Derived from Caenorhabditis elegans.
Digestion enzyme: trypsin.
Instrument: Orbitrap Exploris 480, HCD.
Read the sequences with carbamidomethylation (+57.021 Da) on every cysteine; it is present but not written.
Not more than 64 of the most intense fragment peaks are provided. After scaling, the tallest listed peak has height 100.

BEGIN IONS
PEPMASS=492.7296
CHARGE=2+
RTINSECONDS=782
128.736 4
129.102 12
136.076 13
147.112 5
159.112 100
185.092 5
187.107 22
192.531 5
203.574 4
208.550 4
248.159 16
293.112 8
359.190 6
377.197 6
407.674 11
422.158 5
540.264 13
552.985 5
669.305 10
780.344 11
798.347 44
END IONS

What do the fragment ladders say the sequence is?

The precursor is at m/z 492.7296, its charge is 2+, and its neutral mass is 983.445 Da.

From the C-terminus, the y series, with water plus one proton (19.018) as its origin:
y1 147.112: +128.094 = K
y2 248.159: +101.047 = T
y3 377.197: +129.038 = E
y4 540.264: +163.067 = Y
y5 669.305: +129.041 = E
y6 798.347: +129.042 = E
Mass difference, last y ion to MH+: 186.10 = a gap consistent with S + V

The steps fix [gap 186.10]EEYETK, where a mass stands for residues that they leave open.

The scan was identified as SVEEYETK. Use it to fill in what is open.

Gap 186.10 -> SV (186.100)
Calculated mass 983.445 Da; observed 983.445 Da.

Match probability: 99%
Annotation: y(1)-H2O at 129.102; Imm-Y at 136.076; y(1) at 147.112; a(2) at 159.112; b(2) at 187.107; y(2) at 248.159; internal-EY at 293.112; y(3)-H2O at 359.190; y(3) at 377.197; y(4) at 540.264; y(5) at 669.305; y(6) at 798.347